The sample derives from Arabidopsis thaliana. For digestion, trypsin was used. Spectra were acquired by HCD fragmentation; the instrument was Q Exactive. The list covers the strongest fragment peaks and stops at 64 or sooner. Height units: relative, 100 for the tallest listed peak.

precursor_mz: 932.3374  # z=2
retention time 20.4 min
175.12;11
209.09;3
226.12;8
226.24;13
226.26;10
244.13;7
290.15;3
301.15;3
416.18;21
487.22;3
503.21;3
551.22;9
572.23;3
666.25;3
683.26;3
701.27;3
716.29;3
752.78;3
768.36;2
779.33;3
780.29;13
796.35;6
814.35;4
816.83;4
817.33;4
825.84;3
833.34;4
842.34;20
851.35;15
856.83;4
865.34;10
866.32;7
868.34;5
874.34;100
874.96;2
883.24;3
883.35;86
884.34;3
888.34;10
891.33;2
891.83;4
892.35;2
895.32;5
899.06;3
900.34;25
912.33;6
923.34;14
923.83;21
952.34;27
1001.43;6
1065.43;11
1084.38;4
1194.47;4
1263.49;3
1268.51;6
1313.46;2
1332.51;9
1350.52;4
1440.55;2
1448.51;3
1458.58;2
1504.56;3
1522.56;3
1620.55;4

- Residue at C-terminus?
  R, that is, arginine.

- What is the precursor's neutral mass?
  1862.660 Da, from (m/z − 1.00728) × 2.

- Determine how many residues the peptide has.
  16 residues long.

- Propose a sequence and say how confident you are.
  DKGDSS(+79.97)EIGDNDM(+15.99)NDR
Confidence in the match: 0.98

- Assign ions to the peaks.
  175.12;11 y1
209.09;3 ?
226.12;8 b2-H2O
226.24;13 ?
226.26;10 ?
244.13;7 b2
290.15;3 y2
301.15;3 b3
416.18;21 b4
487.22;3 y4-CH4SO
503.21;3 b5
551.22;9 y4
572.23;3 b6-H3PO4
666.25;3 y5
683.26;3 ?
701.27;3 b7-H3PO4
716.29;3 y6-CH4SO
752.78;3 ?
768.36;2 ?
779.33;3 ?
780.29;13 y6
796.35;6 ?
814.35;4 b8-H3PO4
816.83;4 ?
817.33;4 ?
825.84;3 y15-H3PO4^2
833.34;4 ?
842.34;20 ?
851.35;15 ?
856.83;4 ?
865.34;10 ?
866.32;7 ?
868.34;5 ?
874.34;100 ?
874.96;2 ?
883.24;3 ?
883.35;86 precursor-H3PO4^2
884.34;3 a8
888.34;10 y8-CH4SO
891.33;2 ?
891.83;4 ?
892.35;2 ?
895.32;5 y7
899.06;3 ?
900.34;25 precursor-CH4SO^2
912.33;6 b8
923.34;14 precursor-H2O^2
923.83;21 precursor-NH3^2
952.34;27 y8
1001.43;6 y9-CH4SO
1065.43;11 y9
1084.38;4 b10
1194.47;4 y10
1263.49;3 y11-H3PO4
1268.51;6 ?
1313.46;2 b12
1332.51;9 ?
1350.52;4 y12-H3PO4
1440.55;2 ?
1448.51;3 y12
1458.58;2 ?
1504.56;3 ?
1522.56;3 y14-H3PO4
1620.55;4 y14

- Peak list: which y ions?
  y1, y2, y4, y5, y6, y7, y8, y9, y10, y12 and y14.